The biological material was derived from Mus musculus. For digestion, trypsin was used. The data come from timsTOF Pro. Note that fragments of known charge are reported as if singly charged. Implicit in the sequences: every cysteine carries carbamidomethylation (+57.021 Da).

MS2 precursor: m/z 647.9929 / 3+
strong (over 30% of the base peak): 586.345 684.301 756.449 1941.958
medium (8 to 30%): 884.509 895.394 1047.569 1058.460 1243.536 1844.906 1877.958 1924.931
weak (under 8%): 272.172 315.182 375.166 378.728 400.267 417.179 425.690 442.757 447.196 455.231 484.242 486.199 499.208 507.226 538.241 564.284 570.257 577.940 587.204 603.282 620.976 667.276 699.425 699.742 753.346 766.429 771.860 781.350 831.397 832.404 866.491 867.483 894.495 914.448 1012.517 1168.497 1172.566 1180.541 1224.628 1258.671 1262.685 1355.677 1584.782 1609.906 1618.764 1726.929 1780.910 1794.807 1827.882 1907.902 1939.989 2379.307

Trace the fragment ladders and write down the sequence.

For precursor m/z 647.9929 and charge 3+: neutral mass 1940.957 Da.

Beginning at water plus a proton (19.018), read the y ions from the C-terminus:
y2 272.172: +253.154 = a gap (could be P + R, in either order)
y3 400.267: +128.095 = K
y4 586.345: +186.078 = W
y5 699.425: +113.080 = L/I
y6 756.449: +57.024 = G
y7 884.509: +128.060 = Q
y8 1047.569: +163.060 = Y
y10 1258.671: +211.102 = a gap (could be N + P, in either order)
y(n) 1844.906: +586.235 = a gap that this step does not resolve
The gap from the last y ion to the whole peptide (MH+) is 97.06, which corresponds to P

b ladder, starting at 1.007 for a proton, read from the N-terminus:
b(n) 455.231: +454.224 = a gap that this step does not resolve
b(n) 570.257: +115.026 = D
b(n) 684.301: +114.044 = N
b(n) 781.350: +97.049 = P
b(n) 895.394: +114.044 = N
b(n) 1058.460: +163.066 = Y
b(n) 1243.536: +185.076 = a gap (could be A + N, or G + Q, in either order)

Across the two ladders, b 455.231 to the complement of y 1844.906: 357.17 = a gap that this step does not resolve

Result: P[357.17 Da]DNPNYQGLWK[253.154 Da], incomplete where a mass is shown. Any L could be I.

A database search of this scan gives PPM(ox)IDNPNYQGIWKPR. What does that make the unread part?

PM(ox)I weighs 357.172, for the gap of 357.17.
PR weighs 253.154, for the gap of 253.154.
Total: 1940.957 Da calculated, 1940.957 Da from the precursor.

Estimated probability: 95%
Identified fragments: 1941.96 is precursor; 756.45 is y6; 684.30 is b6; 586.35 is y4; 895.39 is b8; 884.51 is y7; 1047.57 is y8; 1844.91 is y15; 1058.46 is b9; 1243.54 is b11; 400.27 is y3; 1258.67 is y10; 570.26 is b5; 1827.88 is y15-NH3; 867.48 is y7-NH3; 699.43 is y5; 1780.91 is y15-CH4SO; 442.76 is y7²⁺; 315.18 is int. WK; 272.17 is y2; 375.17 is int. PNY; 1168.50 is b10-H2O; 781.35 is b7; 378.73 is y6²⁺; 1355.68 is y11-NH3; 667.28 is b6-NH3; 831.40 is b8-CH4SO; 455.23 is b4; 914.45 is y15-NH3²⁺